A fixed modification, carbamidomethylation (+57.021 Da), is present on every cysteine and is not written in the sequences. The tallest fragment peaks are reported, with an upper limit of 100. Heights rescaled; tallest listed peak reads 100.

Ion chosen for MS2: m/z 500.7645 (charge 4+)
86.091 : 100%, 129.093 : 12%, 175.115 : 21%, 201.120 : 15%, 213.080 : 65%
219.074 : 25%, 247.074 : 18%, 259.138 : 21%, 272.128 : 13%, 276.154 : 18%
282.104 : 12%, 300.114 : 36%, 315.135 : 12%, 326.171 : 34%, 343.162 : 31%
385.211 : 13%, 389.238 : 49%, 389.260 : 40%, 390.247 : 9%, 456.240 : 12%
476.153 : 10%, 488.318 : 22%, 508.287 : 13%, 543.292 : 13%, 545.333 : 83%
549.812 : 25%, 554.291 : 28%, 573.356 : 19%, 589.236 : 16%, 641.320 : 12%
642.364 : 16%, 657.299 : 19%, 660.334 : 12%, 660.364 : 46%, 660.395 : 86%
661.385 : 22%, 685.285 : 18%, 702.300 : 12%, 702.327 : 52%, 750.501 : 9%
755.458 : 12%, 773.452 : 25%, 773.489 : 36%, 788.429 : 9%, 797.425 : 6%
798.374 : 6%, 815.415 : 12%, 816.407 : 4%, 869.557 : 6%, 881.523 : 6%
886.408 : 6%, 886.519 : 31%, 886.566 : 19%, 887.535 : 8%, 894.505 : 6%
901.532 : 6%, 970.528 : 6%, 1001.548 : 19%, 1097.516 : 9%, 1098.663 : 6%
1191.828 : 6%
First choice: DMIDNLLSPDLIDGVLTR
Confidence: secure, 99%
Not ruled out: nothing close
Monoisotopic mass: 1999.0296 Da
Precursor mass error: -0.3 ppm
Share of listed intensity explained: 33%
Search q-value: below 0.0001
Protein match: Glia-derived nexin (SERPINE2, P07093)
Position in protein: 163-180
Observed mass: 1999.029 Da
Order not fixed by the main ion series: D1-M2, I3-N5, L7-S8, V15-R18
Annotation: 488.318 y4, 545.333 y5, 660.364 y6, 773.452 y7, 886.519 y8, 1001.548 y9, 549.812 y10++, 247.074 b2, 589.236 b5, 702.300 b6, 259.138 y2-NH3, 642.364 y6-H2O, 685.285 b6-NH3, 798.374 b7-NH3, 326.171 int. PDL, 343.162 int. IDN, 456.240 int. IDNL

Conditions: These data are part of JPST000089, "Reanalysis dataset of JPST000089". Sample species: Homo sapiens. Sample details: strain: TIG-120; material: dermal fibroblast cells. Digestion of the proteins employed trypsin. For these measurements the instrument was TripleTOF 5600.